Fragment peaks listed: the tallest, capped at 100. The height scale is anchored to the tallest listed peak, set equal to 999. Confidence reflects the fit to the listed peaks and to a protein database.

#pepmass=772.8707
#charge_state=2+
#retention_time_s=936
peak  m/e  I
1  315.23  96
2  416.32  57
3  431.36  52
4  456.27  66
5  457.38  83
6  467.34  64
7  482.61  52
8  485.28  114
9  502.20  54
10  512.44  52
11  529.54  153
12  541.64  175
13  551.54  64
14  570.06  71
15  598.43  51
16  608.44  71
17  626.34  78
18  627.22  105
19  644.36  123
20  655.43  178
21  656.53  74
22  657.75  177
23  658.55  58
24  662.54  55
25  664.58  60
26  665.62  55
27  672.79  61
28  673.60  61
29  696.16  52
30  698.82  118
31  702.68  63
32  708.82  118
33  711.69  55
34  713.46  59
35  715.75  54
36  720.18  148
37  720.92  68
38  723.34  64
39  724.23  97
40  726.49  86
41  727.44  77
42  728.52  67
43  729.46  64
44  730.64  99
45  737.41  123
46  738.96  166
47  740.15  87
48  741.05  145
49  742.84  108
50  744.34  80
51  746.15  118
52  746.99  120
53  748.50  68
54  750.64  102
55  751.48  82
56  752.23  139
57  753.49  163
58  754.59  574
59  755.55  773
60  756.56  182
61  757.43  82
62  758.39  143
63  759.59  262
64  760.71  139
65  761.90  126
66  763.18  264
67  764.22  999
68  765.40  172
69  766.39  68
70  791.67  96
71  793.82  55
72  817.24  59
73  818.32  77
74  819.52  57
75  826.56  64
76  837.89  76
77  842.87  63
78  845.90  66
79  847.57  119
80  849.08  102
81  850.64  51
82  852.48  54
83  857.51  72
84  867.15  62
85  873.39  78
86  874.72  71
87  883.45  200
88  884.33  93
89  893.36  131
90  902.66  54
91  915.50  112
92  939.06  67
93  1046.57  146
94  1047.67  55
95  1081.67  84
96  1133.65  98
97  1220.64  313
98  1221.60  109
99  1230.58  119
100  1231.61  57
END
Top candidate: GPGISSYGGNPQDAPK, 99%
Modifications: none
Molecular formula: C66H101N19O24
Theoretical neutral mass: 1543.7267 Da
Precursor error: +0.1 ppm
Explained intensity: 25%
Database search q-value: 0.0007
Protein match: apyrase (ENTPD3, F6RBQ4)
Protein positions: 96-111
Observed mass: 1543.727 Da
Order not fixed by the main ion series: G1-I4, G9-N10, P11-D13, A14-K16
Ion assignments: [(315.23, "y(3)"), (644.36, "b(7)-H2O"), (655.43, "y(6)"), (656.53, "y(6) iso1"), (662.54, "b(7)"), (758.39, "b(9)-H2O"), (764.22, "prec-H2O++"), (826.56, "y(8)"), (873.39, "b(10)-NH3"), (883.45, "y(9)"), (884.33, "y(9) iso1"), (1046.57, "y(10)"), (1047.67, "y(10) iso1"), (1133.65, "y(11)"), (1220.64, "y(12)"), (1221.60, "y(12) iso1"), (1230.58, "b(13)"), (1231.61, "b(13) iso1")]

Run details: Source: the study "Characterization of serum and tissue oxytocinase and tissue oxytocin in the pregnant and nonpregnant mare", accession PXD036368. Sample from Equus caballus. For digestion, trypsin was used. Recorded on Orbitrap Fusion. Fragment tolerance: 0.5 m/z.